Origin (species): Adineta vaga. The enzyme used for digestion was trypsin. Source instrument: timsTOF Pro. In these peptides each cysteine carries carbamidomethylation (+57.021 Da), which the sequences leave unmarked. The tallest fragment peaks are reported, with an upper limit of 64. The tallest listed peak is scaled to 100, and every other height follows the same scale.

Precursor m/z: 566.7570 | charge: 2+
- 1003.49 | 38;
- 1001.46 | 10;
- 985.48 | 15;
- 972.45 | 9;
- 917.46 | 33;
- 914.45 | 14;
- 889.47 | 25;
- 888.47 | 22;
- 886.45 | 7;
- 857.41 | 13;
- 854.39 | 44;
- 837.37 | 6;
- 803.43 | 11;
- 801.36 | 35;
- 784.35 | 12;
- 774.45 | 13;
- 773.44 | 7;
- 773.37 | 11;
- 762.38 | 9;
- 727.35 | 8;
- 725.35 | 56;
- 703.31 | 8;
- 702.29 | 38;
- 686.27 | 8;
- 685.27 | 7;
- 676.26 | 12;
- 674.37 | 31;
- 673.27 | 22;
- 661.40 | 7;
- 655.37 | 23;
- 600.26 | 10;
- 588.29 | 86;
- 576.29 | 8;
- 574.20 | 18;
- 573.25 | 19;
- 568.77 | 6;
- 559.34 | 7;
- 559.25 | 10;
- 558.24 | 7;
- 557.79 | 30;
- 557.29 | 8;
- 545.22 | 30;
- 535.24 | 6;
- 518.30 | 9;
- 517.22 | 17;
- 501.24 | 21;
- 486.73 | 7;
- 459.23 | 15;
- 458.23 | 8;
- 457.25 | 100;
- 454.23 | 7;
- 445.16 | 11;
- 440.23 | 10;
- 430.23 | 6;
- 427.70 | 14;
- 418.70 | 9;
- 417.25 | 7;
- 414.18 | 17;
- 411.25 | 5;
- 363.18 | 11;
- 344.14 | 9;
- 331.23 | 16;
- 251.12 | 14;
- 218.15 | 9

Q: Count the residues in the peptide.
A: Number of residues: 9.

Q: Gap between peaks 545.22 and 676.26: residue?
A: For a gap of 131.04, the match is methionine (M), with residue mass 131.04.

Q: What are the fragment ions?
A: 251.12 [a_2], 363.18 [y_6 2+], 414.18 [FEH internal], 418.70 [y_7-H2O 2+], 427.70 [y_7 2+], 440.23 [y_4-NH3], 457.25 [y_4], 501.24 [y_8 2+], 517.22 [a_4], 545.22 [b_4], 558.24 [parent-NH3 2+], 588.29 [y_5], 676.26 [b_5], 725.35 [y_6], 837.37 [y_7-NH3], 854.39 [y_7], 1001.46 [y_8]

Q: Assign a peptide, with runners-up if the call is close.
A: MFEHMPNAR
How sure: 99%
Another precursor seems to contribute: KDDVDEVLAK [z=2] - 218.15 [y_2], 331.23 [y_3], 458.23 [b_4], 559.34 [y_5], 674.37 [y_6], 702.29 [b_6], 773.44 [y_7], 801.36 [b_7], 888.47 [y_8], 914.45 [b_8], 985.48 [b_9]